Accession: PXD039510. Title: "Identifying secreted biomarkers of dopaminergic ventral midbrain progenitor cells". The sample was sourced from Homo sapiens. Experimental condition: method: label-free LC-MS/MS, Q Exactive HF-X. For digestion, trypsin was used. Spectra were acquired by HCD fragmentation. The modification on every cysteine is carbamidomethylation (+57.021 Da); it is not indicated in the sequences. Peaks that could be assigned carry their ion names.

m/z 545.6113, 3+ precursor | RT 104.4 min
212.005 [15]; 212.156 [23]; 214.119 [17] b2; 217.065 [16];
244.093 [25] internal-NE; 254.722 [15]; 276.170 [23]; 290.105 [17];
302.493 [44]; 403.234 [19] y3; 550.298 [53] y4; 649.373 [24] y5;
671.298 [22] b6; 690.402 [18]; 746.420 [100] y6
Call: VNDVNEFAPVFVER
Est. probability: 0.90
Modifications: none | Precursor mass error: +1.3 ppm | Share of listed intensity explained: 61% | Bonds covered: 6 of 13 | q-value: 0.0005 | Protein: Calsyntenin-3 (CLSTN3, Q9BQT9) | Position in protein: 135-148 | Taxon: Homo sapiens | Observed mass: 1633.812 Da | Order not fixed by the main ion series: V1-N2, D3-E6, F7-A8, V12-R14